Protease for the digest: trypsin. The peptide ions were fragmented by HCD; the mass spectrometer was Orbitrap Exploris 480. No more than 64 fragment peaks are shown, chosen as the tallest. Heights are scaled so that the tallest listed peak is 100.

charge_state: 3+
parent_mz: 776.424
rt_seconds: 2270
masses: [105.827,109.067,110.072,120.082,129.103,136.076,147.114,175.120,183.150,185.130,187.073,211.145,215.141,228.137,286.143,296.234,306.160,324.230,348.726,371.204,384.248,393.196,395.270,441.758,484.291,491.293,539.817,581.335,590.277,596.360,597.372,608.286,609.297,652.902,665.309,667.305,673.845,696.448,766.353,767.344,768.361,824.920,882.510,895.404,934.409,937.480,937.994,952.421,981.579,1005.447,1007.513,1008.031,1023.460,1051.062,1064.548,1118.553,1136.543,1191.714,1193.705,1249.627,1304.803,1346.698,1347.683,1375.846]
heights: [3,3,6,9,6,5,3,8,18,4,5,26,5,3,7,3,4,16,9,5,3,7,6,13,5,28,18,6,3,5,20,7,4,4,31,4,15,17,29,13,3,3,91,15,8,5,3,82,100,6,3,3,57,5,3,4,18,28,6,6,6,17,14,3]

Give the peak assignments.
175.120,y1 +R
306.160,y2 +M
393.196,y3 +S
608.286,y5 +SQ
665.309,y6 +G
766.353,y7 +T
895.404,y8 +E
952.421,y9 +G
1023.460,y10 +A
1136.543,y11 +L
1249.627,y12 +L
673.845,y13++ +P
371.204,b3 +RVD
484.291,b4 +I
597.372,b5 +I
696.448,b6 +V
348.726,b6++
384.248,b7++ +A
882.510,b8 +D
441.758,b8++
981.579,b9 +V
491.293,b9++
539.817,b10++ +P
1191.714,b11 +L
596.360,b11++
1304.803,b12 +L
652.902,b12++
1375.846,b13 +A
590.277,y5-H2O
934.409,y9-H2O
1005.447,y10-H2O
120.082,b2-NH3++
183.150,PL-CO internal
185.130,LA internal
187.073,AD internal
211.145,PL internal
286.143,VAD internal
324.230,PLL internal
395.270,PLLA internal
581.335,PLLAGE internal

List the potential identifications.
RVDIIVADVPLLAGETGSQSMR (almost certain, 99%)